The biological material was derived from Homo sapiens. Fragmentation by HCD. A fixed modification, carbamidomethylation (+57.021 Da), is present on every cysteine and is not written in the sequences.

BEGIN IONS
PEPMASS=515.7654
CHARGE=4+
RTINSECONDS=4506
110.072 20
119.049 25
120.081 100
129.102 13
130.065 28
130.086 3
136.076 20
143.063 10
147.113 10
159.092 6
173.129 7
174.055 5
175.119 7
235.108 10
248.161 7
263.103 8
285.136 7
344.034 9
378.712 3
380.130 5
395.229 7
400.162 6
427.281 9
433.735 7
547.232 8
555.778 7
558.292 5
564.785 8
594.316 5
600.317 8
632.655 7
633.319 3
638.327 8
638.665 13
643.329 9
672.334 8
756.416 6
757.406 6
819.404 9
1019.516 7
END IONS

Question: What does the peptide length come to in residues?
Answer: Length: 16 residues.

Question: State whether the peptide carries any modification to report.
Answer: No, nothing to report.

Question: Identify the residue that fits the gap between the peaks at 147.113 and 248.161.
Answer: A difference of 101.048 is observed; it matches threonine (T), residue mass 101.048.

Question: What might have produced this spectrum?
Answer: FDFLRPQHSLFNYFTK (99%)

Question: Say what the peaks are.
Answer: y1 = 147.113 | y2 = 248.161 | y3 = 395.229 | y4 = 558.292 | y5 = 672.334 | y6 = 819.404 | y8 = 1019.516 | y15 3+ = 638.327 | b2 = 263.103 | b9 2+ = 564.785 | y1-H2O = 129.102 | y1-NH3 = 130.086 | b9-H2O 2+ = 555.778 | a2 = 235.108 | Imm-H = 110.072 | Imm-F = 120.081 | Imm-Y = 136.076 | y15 3+ M+1 = 638.665

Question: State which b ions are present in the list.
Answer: b2 and b9.